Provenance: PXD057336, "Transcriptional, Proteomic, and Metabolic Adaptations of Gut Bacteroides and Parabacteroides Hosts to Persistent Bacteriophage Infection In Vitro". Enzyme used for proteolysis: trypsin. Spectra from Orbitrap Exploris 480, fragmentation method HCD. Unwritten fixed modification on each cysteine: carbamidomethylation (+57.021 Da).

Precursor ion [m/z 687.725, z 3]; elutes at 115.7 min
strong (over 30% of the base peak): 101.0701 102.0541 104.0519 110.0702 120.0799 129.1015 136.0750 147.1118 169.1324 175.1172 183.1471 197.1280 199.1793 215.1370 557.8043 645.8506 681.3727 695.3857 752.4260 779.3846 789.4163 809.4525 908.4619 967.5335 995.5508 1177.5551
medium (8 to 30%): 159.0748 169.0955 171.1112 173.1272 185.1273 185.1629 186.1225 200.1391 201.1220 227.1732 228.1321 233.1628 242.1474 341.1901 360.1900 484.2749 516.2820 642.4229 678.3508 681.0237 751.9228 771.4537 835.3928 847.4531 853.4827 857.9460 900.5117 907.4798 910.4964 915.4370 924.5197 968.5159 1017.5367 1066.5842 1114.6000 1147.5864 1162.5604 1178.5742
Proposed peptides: {"GKGAAIGAAVGAAVGTGAGVAIGHK": "90%"}
Calculated monoisotopic mass: 2060.1491 Da
Explained intensity: 31%
Bonds covered: 10 of 24
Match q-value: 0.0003
Residues the ladder does not order: G1-K2, G3-G11, A18-I22, G23-H24
Matched peaks: imm H = 110.0702 | y1-H2O = 129.1015 | y1 = 147.1118 | b2-NH3 = 169.0955 | b2 = 186.1225 | internal AVG = 228.1321 | internal AIG = 242.1474 | y3 = 341.1901 | y11^2 = 484.2749 | y8 = 752.4260 | y9 = 809.4525 | b11 = 853.4827 | b12-NH3 = 907.4798 | y10 = 910.4964 | b12 = 924.5197 | y11 = 967.5335 | b13 = 995.5508 | y12 = 1066.5842